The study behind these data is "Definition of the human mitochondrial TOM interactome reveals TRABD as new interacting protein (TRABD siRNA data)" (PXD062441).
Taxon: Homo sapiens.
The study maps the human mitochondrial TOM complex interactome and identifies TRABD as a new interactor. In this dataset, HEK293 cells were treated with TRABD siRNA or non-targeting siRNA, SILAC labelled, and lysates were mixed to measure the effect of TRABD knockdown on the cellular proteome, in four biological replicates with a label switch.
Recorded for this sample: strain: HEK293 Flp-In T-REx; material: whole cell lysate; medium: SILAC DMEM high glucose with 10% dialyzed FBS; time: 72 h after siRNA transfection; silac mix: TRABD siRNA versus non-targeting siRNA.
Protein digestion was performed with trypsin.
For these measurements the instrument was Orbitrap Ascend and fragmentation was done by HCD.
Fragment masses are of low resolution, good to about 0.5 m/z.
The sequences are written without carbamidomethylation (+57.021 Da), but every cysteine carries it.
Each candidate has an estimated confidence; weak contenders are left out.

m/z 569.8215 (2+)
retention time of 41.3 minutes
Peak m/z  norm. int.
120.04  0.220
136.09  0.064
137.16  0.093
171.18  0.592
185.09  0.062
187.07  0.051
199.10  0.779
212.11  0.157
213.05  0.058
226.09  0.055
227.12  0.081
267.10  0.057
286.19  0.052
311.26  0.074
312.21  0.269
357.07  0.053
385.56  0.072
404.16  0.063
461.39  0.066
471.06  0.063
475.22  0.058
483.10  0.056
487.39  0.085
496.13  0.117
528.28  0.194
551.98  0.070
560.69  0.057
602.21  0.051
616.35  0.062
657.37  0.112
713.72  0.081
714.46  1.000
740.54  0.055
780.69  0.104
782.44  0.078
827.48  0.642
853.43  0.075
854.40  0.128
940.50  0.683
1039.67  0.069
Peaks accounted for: y2+ (212.11), y3+ (311.26), y5+ (528.28), y6+ (657.37), y7+ (714.46), y8+ (827.48), y9+ (940.50), y10+ (1039.67), b2+ (199.10), b3+ (312.21), y1-H2O+ (137.16), a2+ (171.18)
Peptide call: VVLLGEGCVGK[+8.0142], confident
PTMs: a heavy SILAC label on K11 | Molecular formula: C43[13C]6H87N11[15N]2O15S | Calculated monoisotopic mass: 1137.6307 Da | Share of listed intensity explained: 69% | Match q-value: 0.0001 | Taxon: Homo sapiens | Measured neutral mass: 1137.628 Da | Order not fixed by the main ion series: G7-C8, G10-K11